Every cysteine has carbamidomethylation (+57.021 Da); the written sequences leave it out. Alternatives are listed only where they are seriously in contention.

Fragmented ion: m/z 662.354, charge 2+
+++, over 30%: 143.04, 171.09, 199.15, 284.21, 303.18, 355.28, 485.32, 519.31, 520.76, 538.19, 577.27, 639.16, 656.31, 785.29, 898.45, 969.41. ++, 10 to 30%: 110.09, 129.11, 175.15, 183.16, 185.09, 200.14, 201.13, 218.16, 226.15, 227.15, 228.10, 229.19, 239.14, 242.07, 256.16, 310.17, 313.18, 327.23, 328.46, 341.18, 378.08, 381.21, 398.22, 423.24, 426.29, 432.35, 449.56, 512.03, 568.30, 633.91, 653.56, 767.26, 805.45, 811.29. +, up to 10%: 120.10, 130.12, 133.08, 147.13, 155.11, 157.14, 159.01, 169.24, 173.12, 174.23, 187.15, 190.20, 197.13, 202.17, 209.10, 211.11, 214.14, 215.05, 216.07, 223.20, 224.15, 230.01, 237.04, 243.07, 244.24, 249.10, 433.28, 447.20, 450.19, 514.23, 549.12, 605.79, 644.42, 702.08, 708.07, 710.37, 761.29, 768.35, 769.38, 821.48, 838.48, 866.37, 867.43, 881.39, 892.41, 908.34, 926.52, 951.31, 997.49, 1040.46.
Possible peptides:
1. GLLAALEHSEQR | 99%
Mods: none
Elemental formula: C56H94N18O19
Neutral mass: 1322.693 Da
Order not shown by the fragments: none
Ions assigned: imm H 110.09 | a2 143.04 | y1-H2O 157.14 | b2 171.09 | y1 175.15 | a3 256.16 | b3 284.21 | y2 303.18 | a4 327.23 | b4 355.28 | a5 398.22 | b5 426.29 | y3 432.35 | y8²⁺ 485.32 | y4 519.31 | y9²⁺ 520.76 | y10²⁺ 577.27 | y11²⁺ 633.91 | parent-H2O²⁺ 653.56 | y5 656.31 | y6 785.29 | b8 805.45 | y7-NH3 881.39 | b9 892.41 | y7 898.45 | y8 969.41 | y9 1040.46

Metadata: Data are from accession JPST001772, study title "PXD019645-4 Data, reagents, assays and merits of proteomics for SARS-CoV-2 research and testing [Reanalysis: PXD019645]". The sample was digested using trypsin. The instrument used was Orbitrap Fusion Lumos. Fragment masses are of low resolution, good to about 0.5 m/z.